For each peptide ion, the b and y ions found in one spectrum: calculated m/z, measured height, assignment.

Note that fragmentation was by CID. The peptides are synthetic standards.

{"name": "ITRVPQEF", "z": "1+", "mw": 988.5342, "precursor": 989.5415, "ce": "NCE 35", "peakList": [[371.2401,48,"b3"],[423.1874,4,"y3"],[470.3085,31,"b4"],[520.2402,67,"y4"],[567.3613,4,"b5"],[619.3086,8,"y5"],[695.4199,18,"b6"],[775.4097,16,"y6"],[824.4625,100,"b7"],[876.4574,6,"y7"]]}

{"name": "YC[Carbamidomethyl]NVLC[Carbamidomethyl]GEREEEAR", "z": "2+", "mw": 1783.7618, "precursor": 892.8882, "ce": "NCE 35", "peakList": [[324.1013,16,"b2"],[375.1987,16,"y3"],[438.1442,9,"b3"],[488.2281,2,"y8 2+"],[504.2412,18,"y4"],[537.2126,10,"b4"],[568.2435,3,"y9 2+"],[624.7855,3,"y10 2+"],[633.2839,21,"y5"],[650.2966,5,"b5"],[674.3197,7,"y11 2+"],[731.3412,18,"y12 2+"],[770.3138,1,"b12 2+"],[789.3849,23,"y6"],[805.8323,1,"b13 2+"],[810.3273,4,"b6"],[811.3565,8,"y13 2+"],[867.3488,3,"b7"],[918.4276,2,"y7"],[975.4490,7,"y8"],[996.3914,5,"b8"],[1135.4796,5,"y9"],[1152.4924,10,"b9"],[1248.5637,3,"y10"],[1281.5350,26,"b10"],[1410.5776,34,"b11"],[1539.6202,100,"b12"],[1610.6573,22,"b13"]]}

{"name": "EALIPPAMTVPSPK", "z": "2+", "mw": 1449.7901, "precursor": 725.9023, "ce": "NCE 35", "peakList": [[314.1711,12,"b3"],[427.2551,21,"b4"],[428.2504,5,"y4"],[512.7784,48,"y10 2+"],[569.3204,4,"y11 2+"],[625.8625,2,"y12 2+"],[661.3810,1,"y13 2+"],[927.4968,1,"y9"],[1023.5543,2,"b10"],[1024.5496,100,"y10"],[1137.6337,3,"y11"]]}

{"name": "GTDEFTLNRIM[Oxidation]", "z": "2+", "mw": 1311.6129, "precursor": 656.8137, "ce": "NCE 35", "peakList": [[274.1034,2,"b3"],[279.1373,25,"y2"],[382.2102,3,"y6 2+"],[403.1460,9,"b4"],[435.2384,27,"y3"],[455.7444,3,"y7 2+"],[517.7487,12,"b9 2+"],[520.2657,3,"y8 2+"],[549.2814,58,"y4"],[550.2144,25,"b5"],[574.2908,18,"b10 2+"],[577.7792,9,"y9 2+"],[628.3030,7,"y10 2+"],[662.3654,24,"y5"],[763.4131,52,"y6"],[764.3461,34,"b7"],[878.3890,9,"b8"],[910.4815,36,"y7"],[1034.4901,56,"b9"],[1039.5240,4,"y8"],[1147.5742,100,"b10"],[1154.5510,1,"y9"]]}